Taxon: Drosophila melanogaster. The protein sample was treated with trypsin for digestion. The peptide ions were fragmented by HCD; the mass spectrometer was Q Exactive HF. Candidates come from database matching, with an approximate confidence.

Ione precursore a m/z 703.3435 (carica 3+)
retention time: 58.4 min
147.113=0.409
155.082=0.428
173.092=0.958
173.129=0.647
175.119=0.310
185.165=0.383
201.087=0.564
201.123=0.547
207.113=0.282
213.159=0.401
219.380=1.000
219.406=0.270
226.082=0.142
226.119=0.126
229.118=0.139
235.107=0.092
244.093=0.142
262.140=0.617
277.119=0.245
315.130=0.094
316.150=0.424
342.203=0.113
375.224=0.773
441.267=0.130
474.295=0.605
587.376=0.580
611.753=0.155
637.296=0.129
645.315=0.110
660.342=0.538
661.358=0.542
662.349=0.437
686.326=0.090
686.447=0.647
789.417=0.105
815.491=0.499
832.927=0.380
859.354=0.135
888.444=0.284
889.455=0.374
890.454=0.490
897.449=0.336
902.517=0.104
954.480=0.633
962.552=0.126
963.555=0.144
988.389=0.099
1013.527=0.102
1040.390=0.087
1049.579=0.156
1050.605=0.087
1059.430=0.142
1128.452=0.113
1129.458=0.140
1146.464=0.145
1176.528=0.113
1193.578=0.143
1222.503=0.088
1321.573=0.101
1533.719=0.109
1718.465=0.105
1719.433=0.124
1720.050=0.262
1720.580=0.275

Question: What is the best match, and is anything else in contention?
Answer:
1. AENESGRDEASFEVIVLDK	near certain, 99%

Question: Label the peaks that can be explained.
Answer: y(1) 147.11, y(2) 262.14, y(3) 375.22, y(4) 474.30, y(5) 587.38, y(6) 686.45, y(7) 815.49, y(8) 962.55, y(9) 1049.58, y(14) 2+ 789.42, y(15) 2+ 832.93, y(16) 2+ 897.45, y(17) 2+ 954.48, b(2) 201.09, b(3) 315.13, b(8) 859.35, b(9) 988.39, b(10) 1059.43, b(11) 1146.46, y(16)-H2O 2+ 888.44, b(11)-H2O 1128.45, a(2) 173.09, int VI-CO 185.17, int EV-CO 201.12, int SF-CO 207.11, int VI 213.16, int EN-H2O 226.08, int EV 229.12, int SF 235.11, int EN 244.09, int FE 277.12, int EVI 342.20, y(8) M+1 963.56, b(11)-H2O M+1 1129.46

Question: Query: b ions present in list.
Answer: b2, b3, b8, b9, b10 and b11.